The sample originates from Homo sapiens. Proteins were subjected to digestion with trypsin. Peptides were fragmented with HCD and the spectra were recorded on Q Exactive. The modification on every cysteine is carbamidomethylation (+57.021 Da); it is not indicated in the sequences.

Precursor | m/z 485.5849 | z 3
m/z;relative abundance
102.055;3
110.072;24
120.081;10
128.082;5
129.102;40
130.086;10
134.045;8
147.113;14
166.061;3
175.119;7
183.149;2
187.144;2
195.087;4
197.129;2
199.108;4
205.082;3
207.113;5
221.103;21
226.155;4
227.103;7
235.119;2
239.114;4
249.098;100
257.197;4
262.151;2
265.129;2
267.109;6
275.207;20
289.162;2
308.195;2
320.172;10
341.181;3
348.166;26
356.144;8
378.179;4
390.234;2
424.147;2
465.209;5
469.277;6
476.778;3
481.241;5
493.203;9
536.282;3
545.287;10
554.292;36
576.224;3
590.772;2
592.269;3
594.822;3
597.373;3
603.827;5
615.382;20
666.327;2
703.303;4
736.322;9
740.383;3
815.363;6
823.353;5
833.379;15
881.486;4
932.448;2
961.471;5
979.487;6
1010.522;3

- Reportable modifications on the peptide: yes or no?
  Yes. Reportable: cyclisation to pyroglutamate on the N-terminus.

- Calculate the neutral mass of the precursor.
  1453.733 Da, i.e. (m/z − 1.00728) × 3.

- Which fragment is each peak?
    147.113 y1
  275.207 y2
  390.234 y3
  615.382 y5
  308.195 y5(2+)
  881.486 y7
  1010.522 y8
  554.292 y9(2+)
  603.827 y10(2+)
  249.098 b2
  348.166 b3
  703.303 b6
  590.772 b10(2+)
  129.102 y1-H2O
  130.086 y1-NH3
  257.197 y2-H2O
  597.373 y5-H2O
  545.287 y9-H2O(2+)
  594.822 y10-H2O(2+)
  221.103 a2
  320.172 a3
  197.129 int. VP
  199.108 int. PE-CO
  226.155 int. PK
  227.103 int. PE
  235.119 int. HP
  239.114 int. EH-CO
  267.109 int. EH
  341.181 int. PKD
  356.144 int. PEE
  469.277 int. PKDK
  493.203 int. PEEH
  102.055 imm E
  110.072 imm H

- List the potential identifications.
  (pyro)-QHVPEEHPKDKK (99%)

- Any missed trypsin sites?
  Count: 2. Location: after K9 and K11.

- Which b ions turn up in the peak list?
  b2, b3, b6 and b10.